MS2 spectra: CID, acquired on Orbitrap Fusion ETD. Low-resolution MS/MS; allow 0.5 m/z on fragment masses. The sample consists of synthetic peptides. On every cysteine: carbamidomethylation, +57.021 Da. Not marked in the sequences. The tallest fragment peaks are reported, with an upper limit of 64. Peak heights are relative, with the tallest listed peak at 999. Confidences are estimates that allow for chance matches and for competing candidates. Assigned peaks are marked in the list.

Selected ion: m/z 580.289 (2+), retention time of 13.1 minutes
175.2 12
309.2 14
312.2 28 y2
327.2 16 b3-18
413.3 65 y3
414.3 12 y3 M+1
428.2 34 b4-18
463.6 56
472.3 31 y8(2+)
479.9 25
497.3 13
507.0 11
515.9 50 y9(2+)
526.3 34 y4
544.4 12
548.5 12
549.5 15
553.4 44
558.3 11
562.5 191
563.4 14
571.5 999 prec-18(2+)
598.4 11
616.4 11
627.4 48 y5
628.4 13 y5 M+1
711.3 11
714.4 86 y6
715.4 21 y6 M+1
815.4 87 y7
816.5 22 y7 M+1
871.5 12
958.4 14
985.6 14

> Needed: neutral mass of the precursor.
1158.563 Da, which is the difference m/z − 1.00728 multiplied by 2.

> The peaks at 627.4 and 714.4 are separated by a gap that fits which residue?
gap=87.0; residue=serine (S); residue mass=87.0

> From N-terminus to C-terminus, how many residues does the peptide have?
Its length is 10 residues.

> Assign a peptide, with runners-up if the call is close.
ESQTSTLTHR (confident, 99%)

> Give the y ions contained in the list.
y2, y3, y4, y5, y6, y7, y8 and y9.

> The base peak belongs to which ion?
m/z: 571.5 | Ion: prec-18(2+) | Description: the whole peptide after loss of water

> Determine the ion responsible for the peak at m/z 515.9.
The ion y9(2+) accounts for m/z 515.9: the last 9 residues (SQTSTLTHR), charge 2+.